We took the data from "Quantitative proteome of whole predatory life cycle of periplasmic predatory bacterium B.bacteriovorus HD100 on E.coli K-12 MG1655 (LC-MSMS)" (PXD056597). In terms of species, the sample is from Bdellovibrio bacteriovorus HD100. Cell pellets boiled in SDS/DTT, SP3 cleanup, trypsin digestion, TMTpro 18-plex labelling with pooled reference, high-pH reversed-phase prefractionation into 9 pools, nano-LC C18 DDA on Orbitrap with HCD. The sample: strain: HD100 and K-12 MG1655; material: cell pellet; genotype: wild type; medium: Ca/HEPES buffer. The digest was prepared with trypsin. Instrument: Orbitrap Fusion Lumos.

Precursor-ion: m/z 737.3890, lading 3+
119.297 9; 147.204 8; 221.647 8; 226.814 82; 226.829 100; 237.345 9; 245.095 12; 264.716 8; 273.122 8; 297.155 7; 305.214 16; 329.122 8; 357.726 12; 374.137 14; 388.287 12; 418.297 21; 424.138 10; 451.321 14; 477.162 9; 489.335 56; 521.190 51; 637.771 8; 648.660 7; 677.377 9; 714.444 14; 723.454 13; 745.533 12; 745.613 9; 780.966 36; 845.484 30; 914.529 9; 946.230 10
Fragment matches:
ion	m/z
y3	424.138
y4	521.190
b1	418.297
b2	489.335
b4	714.444
b6	914.529
b8^2	723.454
b9^2	780.966
b10^2	845.484
int. APQ	297.155
int. EPM(+15.99)	374.137
int. K(+304.21)DE	677.377
whole tag	305.214
What it could be:
1. (+304.21)-LAPQAEVK(+304.21)DEPM(+15.99)EE | 99%
Modified residues: a TMTpro tag on the N-terminus, a TMTpro tag on K8 and oxidation on M12
Molecular formula: C83[13C]14H158N18[15N]4O33S
Theoretical neutral mass: 2209.1433 Da
Share of listed intensity explained: 45%
Cleavages seen: 8 of 13
From protein: Uncharacterized protein (Bd0944, Q6MPB4)
Taxon: Bdellovibrio bacteriovorus
Observed mass: 2209.145 Da